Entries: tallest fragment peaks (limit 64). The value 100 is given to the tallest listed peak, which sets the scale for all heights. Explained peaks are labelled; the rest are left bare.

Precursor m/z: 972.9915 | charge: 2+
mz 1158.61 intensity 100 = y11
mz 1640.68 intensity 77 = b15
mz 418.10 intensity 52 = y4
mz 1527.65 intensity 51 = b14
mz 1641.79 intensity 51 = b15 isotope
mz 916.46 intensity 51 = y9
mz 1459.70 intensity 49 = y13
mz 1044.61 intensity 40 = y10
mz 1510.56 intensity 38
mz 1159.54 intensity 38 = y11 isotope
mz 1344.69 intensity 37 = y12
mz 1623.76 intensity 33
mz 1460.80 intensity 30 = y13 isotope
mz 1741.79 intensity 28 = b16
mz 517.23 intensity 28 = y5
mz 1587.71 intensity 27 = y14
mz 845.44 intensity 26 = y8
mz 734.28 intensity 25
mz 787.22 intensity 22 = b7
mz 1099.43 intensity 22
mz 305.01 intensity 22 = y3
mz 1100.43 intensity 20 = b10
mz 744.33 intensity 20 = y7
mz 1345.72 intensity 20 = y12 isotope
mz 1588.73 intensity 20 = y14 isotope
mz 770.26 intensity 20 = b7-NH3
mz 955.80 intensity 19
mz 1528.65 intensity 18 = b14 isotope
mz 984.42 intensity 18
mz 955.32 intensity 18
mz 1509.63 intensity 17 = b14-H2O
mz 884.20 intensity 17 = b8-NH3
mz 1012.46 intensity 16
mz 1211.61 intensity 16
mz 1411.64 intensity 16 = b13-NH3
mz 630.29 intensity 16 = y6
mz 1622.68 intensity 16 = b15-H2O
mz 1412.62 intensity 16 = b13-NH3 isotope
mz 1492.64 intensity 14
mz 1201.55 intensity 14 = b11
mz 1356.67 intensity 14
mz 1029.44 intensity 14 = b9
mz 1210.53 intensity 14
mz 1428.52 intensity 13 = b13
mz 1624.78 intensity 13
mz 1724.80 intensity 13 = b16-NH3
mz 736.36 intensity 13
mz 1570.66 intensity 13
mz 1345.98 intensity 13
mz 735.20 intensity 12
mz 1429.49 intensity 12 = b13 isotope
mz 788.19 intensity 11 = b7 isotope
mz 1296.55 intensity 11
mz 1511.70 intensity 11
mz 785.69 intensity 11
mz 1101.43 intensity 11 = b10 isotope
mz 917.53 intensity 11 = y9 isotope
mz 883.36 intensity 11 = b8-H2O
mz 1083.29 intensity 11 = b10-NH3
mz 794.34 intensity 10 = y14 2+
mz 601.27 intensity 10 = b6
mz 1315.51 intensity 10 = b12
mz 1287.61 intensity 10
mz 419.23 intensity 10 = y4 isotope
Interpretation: GSNVQDWNQATNLVITGK (confidence 99%)
Mods: none
Elemental formula: C83H133N25O29
Theoretical neutral mass: 1943.9701 Da
Precursor error: -0.9 ppm
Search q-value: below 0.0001
Observed mass: 1943.968 Da

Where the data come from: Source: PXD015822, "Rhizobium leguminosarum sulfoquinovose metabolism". The origin of the sample is Rhizobium cf. leguminosarum. Recorded for this sample: material: whole cell lysate; treatment: sulfoquinovose. The protease here was trypsin. The measurements used LTQ Orbitrap Elite as the mass spectrometer and CID for fragmentation. The fragment scans are low resolution (about ±0.5 m/z).